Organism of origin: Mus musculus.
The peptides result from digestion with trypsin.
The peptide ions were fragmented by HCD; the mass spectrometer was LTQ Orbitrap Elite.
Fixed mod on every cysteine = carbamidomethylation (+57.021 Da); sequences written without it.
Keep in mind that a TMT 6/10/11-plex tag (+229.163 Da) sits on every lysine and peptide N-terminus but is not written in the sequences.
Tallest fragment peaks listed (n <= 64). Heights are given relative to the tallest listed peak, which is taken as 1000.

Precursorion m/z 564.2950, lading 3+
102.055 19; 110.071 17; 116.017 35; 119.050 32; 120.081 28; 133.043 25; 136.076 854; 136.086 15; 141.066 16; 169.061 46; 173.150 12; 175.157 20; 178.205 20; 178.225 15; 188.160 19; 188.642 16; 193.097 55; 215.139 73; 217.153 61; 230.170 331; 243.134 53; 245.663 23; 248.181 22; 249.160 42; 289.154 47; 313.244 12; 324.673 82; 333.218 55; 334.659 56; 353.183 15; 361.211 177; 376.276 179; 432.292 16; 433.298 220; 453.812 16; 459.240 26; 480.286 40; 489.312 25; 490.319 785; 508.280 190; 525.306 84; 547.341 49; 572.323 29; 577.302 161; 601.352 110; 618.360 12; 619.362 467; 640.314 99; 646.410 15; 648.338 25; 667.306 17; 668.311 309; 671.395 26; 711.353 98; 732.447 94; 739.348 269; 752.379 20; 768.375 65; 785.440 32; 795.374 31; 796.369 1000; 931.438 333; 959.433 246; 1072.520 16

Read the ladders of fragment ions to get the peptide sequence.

Precursor record: m/z 564.2950 | charge 3+ | neutral mass 1689.863 Da.

With water plus a proton (19.018) as the starting point, the y ladder from the C-terminus reads:
y1 376.276: +357.258 = K(+229.16)
y2 433.298: +57.022 = G
y3 490.319: +57.021 = G
y4 619.362: +129.043 = E
y5 732.447: +113.085 = L/I
From the final y ion to the full peptide (MH+): 958.42 = residues not identified by this step

In the b series, reading runs from the N-terminus and begins at a proton (1.007):
b1 361.211: +360.204 = M with the terminal +229.16
b2 508.280: +147.069 = F
b3 668.311: +160.031 = C(+57.02)
b4 739.348: +71.037 = A
b5 796.369: +57.021 = G
b6 959.433: +163.064 = Y
b7 1072.520: +113.087 = L/I

The match is MFCAGYLEGGK (calculated mass 1689.862 Da). Telling L from I takes more than these masses.

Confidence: 99%
Peak assignments:
  376.276 y1
  188.642 y1++
  433.298 y2
  217.153 y2++
  490.319 y3
  245.663 y3++
  619.362 y4
  732.447 y5
  361.211 b1
  508.280 b2
  668.311 b3
  739.348 b4
  796.369 b5
  959.433 b6
  1072.520 b7
  601.352 y4-H2O
  333.218 a1
  480.286 a2
  640.314 a3
  711.353 a4
  768.375 a5
  931.438 a6
  215.139 internal LE-CO
  243.134 internal LE
  102.055 imm E
  120.081 imm F
  133.043 imm C(cam)
  136.076 imm Y
  230.170 whole tag